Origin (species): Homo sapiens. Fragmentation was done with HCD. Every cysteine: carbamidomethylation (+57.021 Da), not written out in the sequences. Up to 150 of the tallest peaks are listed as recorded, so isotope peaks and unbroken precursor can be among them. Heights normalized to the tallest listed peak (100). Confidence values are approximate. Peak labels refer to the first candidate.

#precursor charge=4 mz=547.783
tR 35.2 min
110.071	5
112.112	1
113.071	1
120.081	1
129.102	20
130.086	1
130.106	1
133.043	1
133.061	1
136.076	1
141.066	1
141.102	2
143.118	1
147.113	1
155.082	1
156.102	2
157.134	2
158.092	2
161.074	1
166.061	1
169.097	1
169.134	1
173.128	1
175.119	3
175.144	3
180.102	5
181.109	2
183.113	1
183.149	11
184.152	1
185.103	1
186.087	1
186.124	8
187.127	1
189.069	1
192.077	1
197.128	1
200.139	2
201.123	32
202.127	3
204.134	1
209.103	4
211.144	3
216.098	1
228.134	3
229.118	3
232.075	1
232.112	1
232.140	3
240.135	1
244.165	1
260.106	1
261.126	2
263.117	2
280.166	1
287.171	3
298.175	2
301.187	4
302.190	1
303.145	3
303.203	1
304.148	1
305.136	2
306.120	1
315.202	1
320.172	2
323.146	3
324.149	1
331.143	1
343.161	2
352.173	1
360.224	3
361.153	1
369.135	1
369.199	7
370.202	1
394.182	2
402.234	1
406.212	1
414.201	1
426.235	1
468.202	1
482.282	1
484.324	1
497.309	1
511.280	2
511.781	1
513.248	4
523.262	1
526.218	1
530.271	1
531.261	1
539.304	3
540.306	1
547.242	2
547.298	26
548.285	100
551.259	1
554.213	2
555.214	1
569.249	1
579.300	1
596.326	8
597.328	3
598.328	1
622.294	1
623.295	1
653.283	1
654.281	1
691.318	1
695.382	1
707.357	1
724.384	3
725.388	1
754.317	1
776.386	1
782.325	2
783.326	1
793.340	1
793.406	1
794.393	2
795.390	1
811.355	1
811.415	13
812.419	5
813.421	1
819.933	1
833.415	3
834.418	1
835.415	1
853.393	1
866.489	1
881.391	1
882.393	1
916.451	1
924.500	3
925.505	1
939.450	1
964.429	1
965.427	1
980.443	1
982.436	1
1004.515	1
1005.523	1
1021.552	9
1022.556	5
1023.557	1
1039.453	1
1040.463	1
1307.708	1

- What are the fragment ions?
  201.12 a2, 811.42 y8, 183.15 int. PI-CO, 1021.55 y10, 596.33 y6, 186.12 int. GK, 369.20 y3, 110.07 imm. H, 1022.56 y10 13C, 812.42 y8 13C, 209.10 int. AH, 232.14 y2, 202.13 a2 13C, 211.14 int. PI, 229.12 b2, 228.13 int. IN, 724.38 y7, 597.33 y6 13C, 175.12 y1, 323.15 int. NAH, 287.17 int. TGK, 539.30 y5, 924.50 y9, 782.33 b7, 298.18 int. PIS, 343.16 b3, 794.39 y8-NH3, 200.14 int. IN-CO, 511.28 y10^2, 394.18 int. NAHA, 181.11 int. AH-CO, 158.09 y1-NH3, 184.15 int. PI-CO 13C, 622.29 b6, 551.26 b5, 511.78 y10^2 13C, 232.08 int. AC, 925.51 y9 13C, 1023.56 y10 13C2, 881.39 b8, 482.28 y4, 813.42 y8 13C2, 725.39 y7 13C, 695.38 y14-NH3^2, 523.26 a5, 795.39 y8-NH3 13C, 414.20 b4, 352.17 y3-NH3, 783.33 b7 13C, 216.10 int. SQ, 186.09 int. NA, 133.04 imm. C(cam), 331.14 int. ACV, 964.43 b9-H2O, 232.11 int. CV-CO, 185.10 y3^2, 1039.45 b10, 187.13 int. GK 13C, 260.11 int. CV, 540.31 y5 13C, 623.30 b6 13C, 406.21 y8^2, 370.20 y3 13C, 707.36 y7-NH3, 882.39 b8 13C, 369.14 int. HAC, 361.15 int. CVT, 324.15 int. NAH 13C, 1040.46 b10 13C, 965.43 b9-H2O 13C, 853.39 a8, 982.44 b9, 579.30 y6-NH3, 1307.71 y13, 426.24 int. PISQ, 598.33 y6 13C2, 793.41 y8-H2O, 280.17 int. PIS-H2O, 468.20 int. HACV

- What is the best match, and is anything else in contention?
  DINAHACVTGKPISQGGIHGR - 99%